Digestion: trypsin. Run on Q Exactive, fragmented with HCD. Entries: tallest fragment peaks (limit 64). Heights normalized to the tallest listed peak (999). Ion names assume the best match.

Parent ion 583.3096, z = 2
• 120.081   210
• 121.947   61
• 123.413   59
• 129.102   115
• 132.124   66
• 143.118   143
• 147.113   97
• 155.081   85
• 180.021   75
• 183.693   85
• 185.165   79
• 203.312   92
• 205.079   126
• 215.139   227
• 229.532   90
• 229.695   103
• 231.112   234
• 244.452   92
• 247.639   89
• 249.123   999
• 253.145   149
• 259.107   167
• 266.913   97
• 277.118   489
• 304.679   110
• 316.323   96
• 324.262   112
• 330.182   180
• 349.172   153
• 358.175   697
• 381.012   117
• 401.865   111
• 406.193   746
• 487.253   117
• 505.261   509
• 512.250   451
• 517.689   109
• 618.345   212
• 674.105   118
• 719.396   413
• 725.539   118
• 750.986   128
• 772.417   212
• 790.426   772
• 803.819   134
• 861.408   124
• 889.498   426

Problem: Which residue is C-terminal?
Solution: Lysine, symbol K.

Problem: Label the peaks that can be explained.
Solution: 147.113 y1, 349.172 y3, 406.193 y4, 505.261 y5, 618.345 y6, 719.396 y7, 790.426 y8, 889.498 y9, 277.118 b2, 129.102 y1-18, 487.253 y5-18, 772.417 y8-18, 259.107 b2-18, 358.175 b3-18, 249.123 a2, 215.139 int. TL, 120.081 immonium F

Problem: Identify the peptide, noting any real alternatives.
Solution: EFVATLVGSDK
P(correct): 0.99

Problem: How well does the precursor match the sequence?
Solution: Theoretical m/z 583.3086; mass error +1.7 ppm.